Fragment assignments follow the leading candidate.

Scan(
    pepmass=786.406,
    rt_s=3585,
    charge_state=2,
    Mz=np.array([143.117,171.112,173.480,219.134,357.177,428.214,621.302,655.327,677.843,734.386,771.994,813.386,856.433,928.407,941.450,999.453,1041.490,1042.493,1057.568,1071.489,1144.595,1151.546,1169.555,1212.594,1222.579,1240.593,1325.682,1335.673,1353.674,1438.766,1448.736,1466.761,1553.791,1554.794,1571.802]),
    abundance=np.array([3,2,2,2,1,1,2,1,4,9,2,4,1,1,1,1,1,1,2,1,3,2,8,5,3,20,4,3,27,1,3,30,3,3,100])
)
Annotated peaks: 219.134 -> y2 | 1057.568 -> y10 | 1144.595 -> y11 | 171.112 -> b2 | 357.177 -> b4 | 428.214 -> b5 | 1041.490 -> b11 | 1169.555 -> b12 | 1240.593 -> b13 | 1353.674 -> b14 | 1466.761 -> b15 | 1151.546 -> b12-H2O | 1222.579 -> b13-H2O | 1335.673 -> b14-H2O | 1448.736 -> b15-H2O | 143.117 -> a2 | 1212.594 -> a13 | 1325.682 -> a14 | 1438.766 -> a15 | 1571.802 -> p | 1042.493 -> b11 isotope
Best match: GLADASGPRDTQALLS
Confidence: confident
Modifications: none
Monoisotopic mass: 1570.7951 Da
Matched intensity: 86%
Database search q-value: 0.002
Source protein: Solute carrier family 26 member 6 (SLC26A6, Q9BXS9)
Residues: 2-17
Order not shown by the fragments: G1-L2, A3-D4, G7-T11

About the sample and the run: Species sampled: Homo sapiens. Recorded for this sample: run type: fraction series; strain: SK-N-MC expressing HLA-A*02:01; material: cells; health: Ewing sarcoma; treatment: untreated; extract: HLA class I peptides (bb7.2 immunoprecipitation); fraction: 8. Sample preparation did not include digestion with a protease. The mass spectrometer was Orbitrap Fusion.